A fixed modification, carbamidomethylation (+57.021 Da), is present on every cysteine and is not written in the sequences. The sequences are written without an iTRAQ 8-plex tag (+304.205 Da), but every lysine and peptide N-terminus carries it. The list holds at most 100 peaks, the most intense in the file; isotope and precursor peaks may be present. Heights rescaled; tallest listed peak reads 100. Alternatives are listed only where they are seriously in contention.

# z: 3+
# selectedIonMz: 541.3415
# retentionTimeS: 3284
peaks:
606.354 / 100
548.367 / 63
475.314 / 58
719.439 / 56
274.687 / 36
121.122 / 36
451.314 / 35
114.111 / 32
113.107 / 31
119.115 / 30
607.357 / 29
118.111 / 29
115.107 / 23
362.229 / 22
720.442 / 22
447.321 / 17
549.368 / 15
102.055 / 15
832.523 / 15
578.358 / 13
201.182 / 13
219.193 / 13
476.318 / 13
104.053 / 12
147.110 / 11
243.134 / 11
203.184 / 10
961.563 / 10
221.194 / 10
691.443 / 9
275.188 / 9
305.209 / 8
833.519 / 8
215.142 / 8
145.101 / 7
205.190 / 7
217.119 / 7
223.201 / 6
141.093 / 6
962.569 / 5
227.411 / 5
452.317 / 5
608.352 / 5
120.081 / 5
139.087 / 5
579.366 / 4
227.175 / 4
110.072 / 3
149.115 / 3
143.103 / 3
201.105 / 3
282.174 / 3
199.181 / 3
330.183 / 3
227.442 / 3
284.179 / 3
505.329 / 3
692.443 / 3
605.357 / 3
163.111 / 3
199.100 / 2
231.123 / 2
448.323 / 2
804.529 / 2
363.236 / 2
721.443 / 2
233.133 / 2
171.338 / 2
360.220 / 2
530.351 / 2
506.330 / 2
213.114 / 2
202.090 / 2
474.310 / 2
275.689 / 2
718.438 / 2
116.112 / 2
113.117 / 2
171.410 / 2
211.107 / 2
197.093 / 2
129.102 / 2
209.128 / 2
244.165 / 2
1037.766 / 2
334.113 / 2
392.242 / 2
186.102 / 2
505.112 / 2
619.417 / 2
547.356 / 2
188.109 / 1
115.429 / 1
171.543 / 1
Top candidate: GLMILELPK
Confidence in the match: 99%
Calculated monoisotopic mass: 1621.0098 Da | Share of listed intensity explained: 80% | Cleavages seen: 8 of 8 | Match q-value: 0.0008 | Observed mass: 1621.003 Da | Residues whose order the peaks leave open: none
Fragment annotation:
451.314 → y1
548.367 → y2
274.687 → y2++
362.229 → b1
475.314 → b2
606.354 → b3
719.439 → b4
832.523 → b5
961.563 → b6
447.321 → a2
578.358 → a3
691.443 → a4
804.529 → a5
199.181 → int IL-CO
227.175 → int IL
243.134 → int LE
102.055 → imm. E
104.053 → imm. M
305.209 → tag ion
113.107 → reporter ion
113.117 → reporter ion
114.111 → reporter ion
115.107 → reporter ion
116.112 → reporter ion
118.111 → reporter ion
119.115 → reporter ion
121.122 → reporter ion
275.188 → y2++ 13C
275.689 → y2++ 13C2
363.236 → b1 13C
448.323 → a2 13C
452.317 → y1 13C
476.318 → b2 13C
549.368 → y2 13C
579.366 → a3 13C
607.357 → b3 13C
692.443 → a4 13C
720.442 → b4 13C
721.443 → b4 13C2
833.519 → b5 13C
962.569 → b6 13C

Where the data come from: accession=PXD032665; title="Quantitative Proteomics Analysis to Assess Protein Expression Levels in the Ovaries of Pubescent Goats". Taxon: Capra hircus. Recorded for this sample: strain: Anhui white goat; material: ovary; itraq mix: prepubertal and pubertal ovaries. The proteins underwent trypsin digestion. Instrument: Q Exactive HF.